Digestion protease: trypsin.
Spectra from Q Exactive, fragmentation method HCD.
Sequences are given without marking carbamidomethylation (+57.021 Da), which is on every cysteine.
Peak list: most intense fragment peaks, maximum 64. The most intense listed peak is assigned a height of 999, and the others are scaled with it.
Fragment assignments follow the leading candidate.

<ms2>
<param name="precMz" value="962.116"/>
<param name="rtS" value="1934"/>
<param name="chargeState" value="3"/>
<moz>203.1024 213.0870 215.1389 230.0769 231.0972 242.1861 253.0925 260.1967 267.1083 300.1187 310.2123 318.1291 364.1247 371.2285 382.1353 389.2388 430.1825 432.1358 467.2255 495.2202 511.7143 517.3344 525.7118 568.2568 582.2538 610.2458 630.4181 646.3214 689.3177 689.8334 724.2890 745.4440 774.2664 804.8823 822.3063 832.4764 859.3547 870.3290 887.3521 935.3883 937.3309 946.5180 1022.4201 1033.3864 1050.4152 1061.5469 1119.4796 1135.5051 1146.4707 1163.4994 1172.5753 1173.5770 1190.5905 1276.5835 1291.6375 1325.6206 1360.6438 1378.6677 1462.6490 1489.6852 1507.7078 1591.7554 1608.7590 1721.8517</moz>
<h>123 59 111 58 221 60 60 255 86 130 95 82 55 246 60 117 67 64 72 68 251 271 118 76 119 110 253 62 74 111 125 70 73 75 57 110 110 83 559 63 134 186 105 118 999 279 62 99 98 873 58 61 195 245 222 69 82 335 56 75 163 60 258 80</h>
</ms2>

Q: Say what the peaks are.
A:
260.20	y2
389.24	y3
517.33	y4
630.42	y5
745.44	y6
832.48	y7
946.52	y8
1061.55	y9
1190.59	y10
1291.64	y11
646.32	y11 2+
1378.67	y12
689.83	y12 2+
1507.71	y13
1608.76	y14
804.88	y14 2+
1721.85	y15
495.22	b4
610.25	b5
724.29	b6
887.35	b7
1050.42	b8
525.71	b8 2+
1163.50	b9
582.25	b9 2+
1276.58	b10
689.32	b11 2+
242.19	y2-H2O
371.23	y3-H2O
1172.58	y10-H2O
870.33	b7-NH3
1033.39	b8-NH3
1146.47	b9-NH3
467.23	a4
859.35	a7
1022.42	a8
1135.51	a9
203.10	internal TE-CO
213.09	internal TE-H2O
215.14	internal IT
230.08	internal DN
231.10	internal TE
253.09	internal HD
267.11	internal EH
300.12	internal TES-H2O
318.13	internal TES
364.12	internal DEH-H2O
382.14	internal DEH
432.14	internal DNSD
1173.58	y10-H2O isotope

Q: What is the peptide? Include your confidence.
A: {"IDEHDNYYIITESTEDNSDIKEIK": "99%"}

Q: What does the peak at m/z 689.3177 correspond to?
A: It is b11 2+ at m/z 689.3177: the first 11 residues (IDEHDNYYIIT), charge 2+.

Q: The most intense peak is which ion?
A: At m/z 1050.4152 the ion is b8, which denotes the first 8 residues (IDEHDNYY), charge 1+.